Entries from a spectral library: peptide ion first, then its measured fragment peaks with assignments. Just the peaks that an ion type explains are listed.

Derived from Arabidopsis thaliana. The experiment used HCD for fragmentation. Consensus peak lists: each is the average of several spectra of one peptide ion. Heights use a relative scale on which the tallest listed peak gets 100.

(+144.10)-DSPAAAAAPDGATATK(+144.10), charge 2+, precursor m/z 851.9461
145.1077 13 intact tag
169.0967 14 internal-PA
213.0866 8 internal-PD
240.1341 20 internal-PAA
256.1287 9 internal-SPA
260.1362 53 b1
270.1084 15 internal-PDG
291.2152 62 y1
311.1706 15 internal-PAAA
319.1742 15 a2
341.1445 12 internal-APDG
347.1685 52 b2
382.2078 10 internal-PAAAA
392.2630 60 y2
426.2100 10 b3-18
463.2994 29 y3
487.2628 23 a4
497.2481 14 b4-18
515.2584 100 b4
558.2993 15 a5
564.3473 21 y4
568.2849 9 b5-18
586.2951 82 b5
639.3166 6 b6-18
692.4057 41 y6
904.4853 30 y8
Confidence in the match: very strong

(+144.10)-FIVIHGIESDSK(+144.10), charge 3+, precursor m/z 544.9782
110.0698 100 Imm-H
145.1064 12 intact tag
167.0906 3 internal-HG-28
195.0849 8 internal-HG
251.1459 2 internal-IH
291.2114 17 y1
292.1739 13 b1
308.1667 3 internal-IHG
377.7356 14 b5^2
378.2417 47 y2
405.2567 30 b2
406.2430 9 b6^2
476.3303 8 a3
493.2702 3 y3
504.3235 54 b3
580.2967 5 y4
589.4152 2 a4
617.4060 23 b4
691.3281 3 y5-18
709.3358 5 y5
879.4412 4 y7
Confidence in the match: very strong

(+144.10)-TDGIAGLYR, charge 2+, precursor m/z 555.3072
136.0758 96 Imm-Y
143.1179 11 internal-GI-28
145.1087 57 intact tag
157.1083 5 y1-18
158.0924 46 y1-17
171.1127 5 internal-GI
175.1189 99 y1
218.1621 53 a1
242.1502 17 internal-GIA
246.1567 25 b1
249.1604 8 internal-LY-28
277.1553 5 internal-LY
286.1380 5 internal-DGI
299.1716 9 internal-GIAG
321.1562 46 y2-17
338.1832 9 y2
361.1847 28 b2
405.2149 4 internal-AGLY
418.2059 37 b3
434.2398 9 y3-17
491.2616 10 y4-17
503.2958 34 a4
508.2884 15 y4
531.2903 27 b4
562.2989 8 y5-17
579.3253 27 y5
602.3265 13 b5
659.3481 31 b6
692.4090 6 y6
732.4080 5 y7-17
749.4303 100 y7
864.4561 22 y8
Confidence in the match: very strong

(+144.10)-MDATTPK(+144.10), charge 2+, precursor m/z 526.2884
145.1083 38 intact tag
159.0757 2 internal-DA-28
187.0714 1 internal-DA
248.1544 5 a1
270.1077 3 internal-DAT-18
276.1504 7 b1
288.1192 1 internal-DAT
291.2143 38 y1
370.2558 5 y2-18
388.2668 100 y2
391.1760 31 b2
434.2158 1 a3
462.2123 8 b3
471.3030 3 y3-18
489.3141 5 y3
545.2499 10 b4-18
563.2625 2 b4
590.3625 2 y4
646.2907 1 b5-18
661.3969 5 y5
664.3110 1 b5
776.4323 2 y6
Confidence in the match: very strong

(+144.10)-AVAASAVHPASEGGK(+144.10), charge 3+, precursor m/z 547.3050
110.0716 100 Imm-H
141.1026 17 internal-PA-28
143.1185 2 internal-VA-28
145.1095 25 intact tag
169.0971 8 internal-PA
171.1136 2 internal-VA
188.1518 7 a1
212.1041 2 internal-AAS-18
216.1471 18 b1
230.1150 2 internal-AAS
235.1196 4 internal-HP
242.1509 2 internal-VAA
256.1295 3 internal-PAS
287.2212 5 a2
291.2161 19 y1
301.1468 2 internal-AASA
311.1712 2 y5^2
315.2160 16 b2
329.1869 2 internal-VAAS
348.2378 11 y2
358.2581 3 a3
386.2535 37 b3
405.2596 38 y3
426.2437 2 b8^2
454.7377 3 y8-18^2
457.2907 30 b4
516.2878 7 y4-18
526.3118 33 b5-18
534.3026 5 y4
597.3489 38 b6-18
603.3265 3 y5-18
615.3627 11 b6
621.3344 25 y5
692.3725 15 y6
714.4251 4 b7
789.4260 19 y7
Confidence in the match: very strong

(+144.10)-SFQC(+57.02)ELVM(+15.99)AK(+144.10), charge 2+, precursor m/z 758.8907
145.1089 83 intact tag
204.1464 41 a1
232.1413 72 b1
272.0704 10 internal-C(+57.02)E-18
276.1343 7 internal-FQ
290.0809 19 internal-C(+57.02)E
291.2152 100 y1
351.2156 14 a2
362.2523 78 y2
379.2103 24 b2
403.1651 19 internal-C(+57.02)EL
418.1389 6 internal-QC(+57.02)E
479.2739 17 a3
507.2683 45 b3
509.2877 10 y3
544.3576 36 y4-64
608.3562 6 y4
639.3041 10 a4
657.4417 19 y5-64
667.2997 13 b4
768.3440 9 a5
779.3140 6 b5-17
786.4836 9 y6-64
796.3424 45 b5
909.4249 23 b6
946.5131 10 y7-64
Confidence in the match: very strong